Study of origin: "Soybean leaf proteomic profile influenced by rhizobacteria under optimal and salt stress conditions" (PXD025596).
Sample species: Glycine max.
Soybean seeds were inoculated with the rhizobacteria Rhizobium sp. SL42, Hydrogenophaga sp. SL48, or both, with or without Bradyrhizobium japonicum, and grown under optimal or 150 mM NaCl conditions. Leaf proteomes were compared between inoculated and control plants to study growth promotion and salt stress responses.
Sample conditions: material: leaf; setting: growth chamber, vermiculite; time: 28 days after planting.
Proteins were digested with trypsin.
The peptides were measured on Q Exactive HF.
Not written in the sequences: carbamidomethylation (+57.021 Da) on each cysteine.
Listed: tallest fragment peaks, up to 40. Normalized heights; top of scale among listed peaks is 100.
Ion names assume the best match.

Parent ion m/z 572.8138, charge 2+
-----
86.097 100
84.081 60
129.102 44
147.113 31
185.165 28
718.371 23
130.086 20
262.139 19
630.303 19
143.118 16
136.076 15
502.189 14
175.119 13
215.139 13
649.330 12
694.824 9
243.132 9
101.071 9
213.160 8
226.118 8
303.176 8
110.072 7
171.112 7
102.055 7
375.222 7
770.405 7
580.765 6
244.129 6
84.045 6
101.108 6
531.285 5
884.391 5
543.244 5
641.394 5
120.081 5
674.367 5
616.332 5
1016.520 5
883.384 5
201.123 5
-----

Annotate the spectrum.
84.045 -> imm(E-H2O), 84.081 -> imm(K-NH3), 86.097 -> imm(L/I), 101.071 -> imm(Q), 101.108 -> a1, 102.055 -> imm(E), 129.102 -> y1-H2O, 130.086 -> y1-NH3, 147.113 -> y1, 226.118 -> b2-H2O, 244.129 -> b2, 262.139 -> y2, 375.222 -> y3, 674.367 -> y6, 770.405 -> b7, 1016.520 -> y9

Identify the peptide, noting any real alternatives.
KDQVEAVIDK
How sure: high, 99%
Competing matches: none

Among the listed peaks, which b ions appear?
b2 and b7.